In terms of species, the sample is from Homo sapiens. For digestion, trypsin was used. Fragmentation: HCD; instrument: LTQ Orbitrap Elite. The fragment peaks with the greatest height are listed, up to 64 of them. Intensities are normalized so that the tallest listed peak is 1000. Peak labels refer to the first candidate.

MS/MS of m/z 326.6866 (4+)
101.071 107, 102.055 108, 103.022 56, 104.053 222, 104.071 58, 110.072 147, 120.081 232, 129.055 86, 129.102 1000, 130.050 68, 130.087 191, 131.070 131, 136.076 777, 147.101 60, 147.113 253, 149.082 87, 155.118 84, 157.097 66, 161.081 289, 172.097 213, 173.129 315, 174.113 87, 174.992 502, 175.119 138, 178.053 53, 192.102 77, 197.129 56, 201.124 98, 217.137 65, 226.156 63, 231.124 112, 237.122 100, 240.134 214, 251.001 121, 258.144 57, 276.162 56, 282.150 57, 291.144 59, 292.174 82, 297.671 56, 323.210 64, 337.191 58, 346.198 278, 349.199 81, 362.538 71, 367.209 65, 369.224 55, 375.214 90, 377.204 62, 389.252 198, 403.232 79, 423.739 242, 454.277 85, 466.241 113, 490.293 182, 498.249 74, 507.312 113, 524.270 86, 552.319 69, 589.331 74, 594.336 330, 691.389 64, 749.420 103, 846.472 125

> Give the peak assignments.
102.055 = E immonium | 120.081 = F immonium | 129.102 = y1-H2O+ | 130.087 = y1-NH3+ | 147.113 = y1+ | 173.129 = a2+ | 201.124 = b2+ | 258.144 = y2-H2O+ | 323.210 = int. KPP | 375.214 = y6++ | 377.204 = y3+ | 423.739 = y7++ | 524.270 = y4+ | 749.420 = y6+ | 846.472 = y7+

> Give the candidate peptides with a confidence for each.
1) TVEKPPKFTEK - 0.99

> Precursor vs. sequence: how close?
By calculation the m/z is 326.6869, which means an error of -0.8 ppm.

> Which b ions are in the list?
b2.